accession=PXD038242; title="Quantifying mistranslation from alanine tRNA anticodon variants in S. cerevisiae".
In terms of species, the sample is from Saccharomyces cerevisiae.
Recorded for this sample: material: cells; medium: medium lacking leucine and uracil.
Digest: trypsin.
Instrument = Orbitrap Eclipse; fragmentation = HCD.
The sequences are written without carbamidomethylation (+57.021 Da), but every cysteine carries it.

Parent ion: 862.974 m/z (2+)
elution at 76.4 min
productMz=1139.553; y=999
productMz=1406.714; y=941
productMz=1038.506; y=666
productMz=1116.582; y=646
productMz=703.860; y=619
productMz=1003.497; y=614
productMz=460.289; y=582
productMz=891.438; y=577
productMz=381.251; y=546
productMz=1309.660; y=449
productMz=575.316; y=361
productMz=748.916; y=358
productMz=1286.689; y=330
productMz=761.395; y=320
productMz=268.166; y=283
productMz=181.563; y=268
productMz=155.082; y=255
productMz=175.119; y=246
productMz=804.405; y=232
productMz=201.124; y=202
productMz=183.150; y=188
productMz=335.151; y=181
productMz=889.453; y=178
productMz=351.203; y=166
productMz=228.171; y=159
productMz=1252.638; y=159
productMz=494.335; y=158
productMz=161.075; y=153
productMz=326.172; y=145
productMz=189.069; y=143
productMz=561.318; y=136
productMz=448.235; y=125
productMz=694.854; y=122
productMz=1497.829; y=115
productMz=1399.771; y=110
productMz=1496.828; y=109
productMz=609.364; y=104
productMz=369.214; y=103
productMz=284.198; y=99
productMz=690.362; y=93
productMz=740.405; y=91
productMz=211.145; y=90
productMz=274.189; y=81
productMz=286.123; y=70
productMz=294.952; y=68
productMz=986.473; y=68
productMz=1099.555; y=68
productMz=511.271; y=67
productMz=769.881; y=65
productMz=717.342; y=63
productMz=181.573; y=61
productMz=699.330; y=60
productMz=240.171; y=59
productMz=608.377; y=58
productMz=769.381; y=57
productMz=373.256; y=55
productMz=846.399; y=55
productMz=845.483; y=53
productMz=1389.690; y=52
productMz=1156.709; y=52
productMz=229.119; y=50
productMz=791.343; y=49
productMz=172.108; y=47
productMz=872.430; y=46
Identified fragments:
| m/z | ion |
|---|---|
| 175.119 | y1 |
| 274.189 | y2 |
| 373.256 | y3 |
| 460.289 | y4 |
| 1286.689 | y10 |
| 1399.771 | y11 |
| 1496.828 | y12 |
| 748.916 | y12++ |
| 229.119 | b2 |
| 326.172 | b3 |
| 740.405 | y12-NH3++ |
| 201.124 | a2 |
| 1497.829 | y12 isotope |
Best hit: DLPLK[Carbamyl]LNQWNSVVR
Confidence in the match: 80%